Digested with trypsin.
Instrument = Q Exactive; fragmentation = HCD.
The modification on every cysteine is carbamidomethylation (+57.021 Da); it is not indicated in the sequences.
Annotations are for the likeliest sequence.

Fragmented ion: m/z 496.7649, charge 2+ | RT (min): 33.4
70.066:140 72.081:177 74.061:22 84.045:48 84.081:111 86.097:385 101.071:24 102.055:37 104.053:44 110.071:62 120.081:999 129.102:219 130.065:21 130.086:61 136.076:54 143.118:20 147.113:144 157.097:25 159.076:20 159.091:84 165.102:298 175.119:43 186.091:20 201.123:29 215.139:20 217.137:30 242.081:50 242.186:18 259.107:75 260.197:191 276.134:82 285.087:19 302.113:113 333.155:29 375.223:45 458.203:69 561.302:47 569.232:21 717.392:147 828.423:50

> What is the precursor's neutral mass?
That works out to 991.515 Da: (m/z − 1.00728) × 2.

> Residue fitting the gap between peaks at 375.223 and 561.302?
A difference of 186.079 is observed; it matches tryptophan (W), residue mass 186.079.

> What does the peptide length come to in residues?
Residues: 8.

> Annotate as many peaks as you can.
147.113	y1
260.197	y2
375.223	y3
561.302	y4
717.392	y6
276.134	b2
333.155	b3
129.102	y1-H2O
130.086	y1-NH3
242.186	y2-H2O
828.423	y7-NH3
259.107	b2-NH3
157.097	int. GV
302.113	int. WD
458.203	int. GVWD
72.081	imm V
84.045	imm Q-NH3
84.081	imm K-NH3
86.097	imm L/I
101.071	imm Q
120.081	imm F
159.091	imm W

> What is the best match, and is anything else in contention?
FQGVWDIK
Confidence: almost certain

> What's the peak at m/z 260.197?
The peak at m/z 260.197 is the ion y2, which here means the last 2 residues (IK), charge 1+.

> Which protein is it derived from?
Glycogen synthase (glgA_2, A0AAQ2UBS0), residues 171 to 178.

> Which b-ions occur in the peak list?
b2 and b3.

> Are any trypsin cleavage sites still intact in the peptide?
None.